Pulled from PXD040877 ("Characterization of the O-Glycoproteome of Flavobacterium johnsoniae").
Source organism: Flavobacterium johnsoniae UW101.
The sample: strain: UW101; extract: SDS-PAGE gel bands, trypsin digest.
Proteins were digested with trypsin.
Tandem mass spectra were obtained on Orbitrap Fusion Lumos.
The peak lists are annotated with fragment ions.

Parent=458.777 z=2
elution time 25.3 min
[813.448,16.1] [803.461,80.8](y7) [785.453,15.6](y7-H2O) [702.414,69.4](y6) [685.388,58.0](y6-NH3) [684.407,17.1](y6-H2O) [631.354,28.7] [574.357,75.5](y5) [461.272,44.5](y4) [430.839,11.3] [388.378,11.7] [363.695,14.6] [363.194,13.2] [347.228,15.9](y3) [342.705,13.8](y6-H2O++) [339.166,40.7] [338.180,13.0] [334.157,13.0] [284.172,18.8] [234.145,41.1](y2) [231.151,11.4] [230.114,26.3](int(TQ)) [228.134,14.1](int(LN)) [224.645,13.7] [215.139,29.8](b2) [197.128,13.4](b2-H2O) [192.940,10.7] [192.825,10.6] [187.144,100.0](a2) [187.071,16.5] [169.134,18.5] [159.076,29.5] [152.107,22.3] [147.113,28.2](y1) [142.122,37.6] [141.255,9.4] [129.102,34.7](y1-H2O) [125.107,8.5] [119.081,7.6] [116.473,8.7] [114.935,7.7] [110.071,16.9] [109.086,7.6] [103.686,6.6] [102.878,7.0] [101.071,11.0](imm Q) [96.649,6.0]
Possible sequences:
* LTQLNLSK [very strong]
Formula: C40H73N11O13; Monoisotopic mass: 915.5389 Da; Share of listed intensity explained: 61%; Bond coverage: 7 of 7; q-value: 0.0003; Source protein: Secretion system C-terminal sorting domain-containing protein (Fjoh_1188, A5FKP5); Position in protein: 87-94; Protein's organism: Flavobacterium johnsoniae; Order not shown by the fragments: none